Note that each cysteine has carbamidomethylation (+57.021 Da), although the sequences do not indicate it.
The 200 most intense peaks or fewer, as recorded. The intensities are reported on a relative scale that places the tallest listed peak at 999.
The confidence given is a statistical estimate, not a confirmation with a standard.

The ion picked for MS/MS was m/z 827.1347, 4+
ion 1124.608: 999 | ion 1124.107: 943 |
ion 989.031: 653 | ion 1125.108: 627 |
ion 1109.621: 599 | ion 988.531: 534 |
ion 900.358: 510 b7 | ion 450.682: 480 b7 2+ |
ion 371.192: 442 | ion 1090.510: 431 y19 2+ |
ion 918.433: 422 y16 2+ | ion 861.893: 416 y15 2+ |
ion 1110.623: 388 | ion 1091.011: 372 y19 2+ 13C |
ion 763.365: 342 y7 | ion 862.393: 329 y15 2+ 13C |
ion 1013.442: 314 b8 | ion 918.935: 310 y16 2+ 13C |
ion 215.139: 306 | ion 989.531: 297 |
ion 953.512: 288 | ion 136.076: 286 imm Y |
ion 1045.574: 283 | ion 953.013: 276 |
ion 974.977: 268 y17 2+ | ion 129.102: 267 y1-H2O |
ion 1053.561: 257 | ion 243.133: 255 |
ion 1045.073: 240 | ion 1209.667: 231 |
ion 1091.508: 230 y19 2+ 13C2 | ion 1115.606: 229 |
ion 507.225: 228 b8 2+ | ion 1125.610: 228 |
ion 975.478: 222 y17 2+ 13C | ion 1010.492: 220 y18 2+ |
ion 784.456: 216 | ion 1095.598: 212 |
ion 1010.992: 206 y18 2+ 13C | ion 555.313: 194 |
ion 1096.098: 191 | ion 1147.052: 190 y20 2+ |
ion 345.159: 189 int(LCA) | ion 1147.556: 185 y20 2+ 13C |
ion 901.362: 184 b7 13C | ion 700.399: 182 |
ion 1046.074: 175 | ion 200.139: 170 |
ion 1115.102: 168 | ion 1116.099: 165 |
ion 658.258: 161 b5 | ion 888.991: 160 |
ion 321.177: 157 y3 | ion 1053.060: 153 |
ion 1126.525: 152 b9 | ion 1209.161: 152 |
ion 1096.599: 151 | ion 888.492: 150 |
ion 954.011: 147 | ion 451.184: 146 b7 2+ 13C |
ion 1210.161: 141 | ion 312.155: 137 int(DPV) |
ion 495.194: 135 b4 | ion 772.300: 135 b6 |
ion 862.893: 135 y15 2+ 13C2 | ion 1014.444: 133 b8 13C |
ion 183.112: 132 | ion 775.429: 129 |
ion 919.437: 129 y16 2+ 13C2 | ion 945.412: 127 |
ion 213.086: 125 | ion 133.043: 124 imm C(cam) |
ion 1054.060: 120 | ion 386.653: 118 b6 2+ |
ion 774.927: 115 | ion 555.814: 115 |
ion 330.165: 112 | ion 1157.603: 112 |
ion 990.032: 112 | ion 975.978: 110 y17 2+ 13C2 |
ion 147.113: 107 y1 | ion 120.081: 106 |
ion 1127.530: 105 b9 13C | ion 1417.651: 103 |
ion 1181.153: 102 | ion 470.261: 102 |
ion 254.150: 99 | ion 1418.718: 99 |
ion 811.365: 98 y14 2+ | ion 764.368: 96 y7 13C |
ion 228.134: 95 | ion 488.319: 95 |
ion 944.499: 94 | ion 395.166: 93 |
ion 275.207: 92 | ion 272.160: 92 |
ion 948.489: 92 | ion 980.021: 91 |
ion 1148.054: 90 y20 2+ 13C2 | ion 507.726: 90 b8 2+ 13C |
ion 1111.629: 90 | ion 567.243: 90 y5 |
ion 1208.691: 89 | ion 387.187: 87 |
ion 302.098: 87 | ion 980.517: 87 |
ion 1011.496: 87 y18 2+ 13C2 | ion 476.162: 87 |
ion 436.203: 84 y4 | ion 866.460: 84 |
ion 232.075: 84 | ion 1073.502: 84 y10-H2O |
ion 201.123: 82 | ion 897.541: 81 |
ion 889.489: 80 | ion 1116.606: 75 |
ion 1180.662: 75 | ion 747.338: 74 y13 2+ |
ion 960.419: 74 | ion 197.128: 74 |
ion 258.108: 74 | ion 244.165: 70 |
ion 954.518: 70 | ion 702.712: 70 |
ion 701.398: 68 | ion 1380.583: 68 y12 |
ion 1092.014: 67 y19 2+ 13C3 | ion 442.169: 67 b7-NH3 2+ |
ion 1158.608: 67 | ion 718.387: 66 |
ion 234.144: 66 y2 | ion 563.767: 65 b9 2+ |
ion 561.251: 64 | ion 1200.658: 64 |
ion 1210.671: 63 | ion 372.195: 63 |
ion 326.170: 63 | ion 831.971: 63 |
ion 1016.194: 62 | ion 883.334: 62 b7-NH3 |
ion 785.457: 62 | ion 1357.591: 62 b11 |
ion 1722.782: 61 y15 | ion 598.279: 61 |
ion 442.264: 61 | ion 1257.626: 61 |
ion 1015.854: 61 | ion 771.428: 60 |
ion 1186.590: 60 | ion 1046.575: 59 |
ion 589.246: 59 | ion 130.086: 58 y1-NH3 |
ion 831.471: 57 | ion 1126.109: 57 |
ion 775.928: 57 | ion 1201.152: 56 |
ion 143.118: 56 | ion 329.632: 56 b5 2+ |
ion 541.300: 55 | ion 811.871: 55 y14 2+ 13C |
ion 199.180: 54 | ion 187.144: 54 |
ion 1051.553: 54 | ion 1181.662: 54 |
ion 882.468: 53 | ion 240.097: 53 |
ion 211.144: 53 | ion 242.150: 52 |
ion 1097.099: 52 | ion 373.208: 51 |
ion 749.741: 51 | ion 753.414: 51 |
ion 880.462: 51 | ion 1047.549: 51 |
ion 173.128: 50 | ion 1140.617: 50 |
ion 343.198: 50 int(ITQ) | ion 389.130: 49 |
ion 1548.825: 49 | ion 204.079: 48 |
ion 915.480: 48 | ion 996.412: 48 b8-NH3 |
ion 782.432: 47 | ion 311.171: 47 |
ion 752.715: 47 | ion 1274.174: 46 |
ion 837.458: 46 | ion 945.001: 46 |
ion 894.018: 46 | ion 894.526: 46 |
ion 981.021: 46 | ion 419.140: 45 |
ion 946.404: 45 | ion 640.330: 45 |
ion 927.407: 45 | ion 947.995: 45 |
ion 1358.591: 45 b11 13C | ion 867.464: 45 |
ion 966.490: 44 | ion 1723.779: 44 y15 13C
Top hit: HDQNYNQLLCALITQICERGDPVMDSSK - 90%
Elemental formula: C137H221N41O48S3
Monoisotopic mass: 3304.5275 Da
Cleavages seen: 19 of 27

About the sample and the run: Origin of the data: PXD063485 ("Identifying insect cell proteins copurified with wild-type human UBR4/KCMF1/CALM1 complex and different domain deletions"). organism=Trichoplusia ni. Proteins were proteolysed with trypsin. Acquisition details: instrument Orbitrap Exploris 480, fragmentation HCD.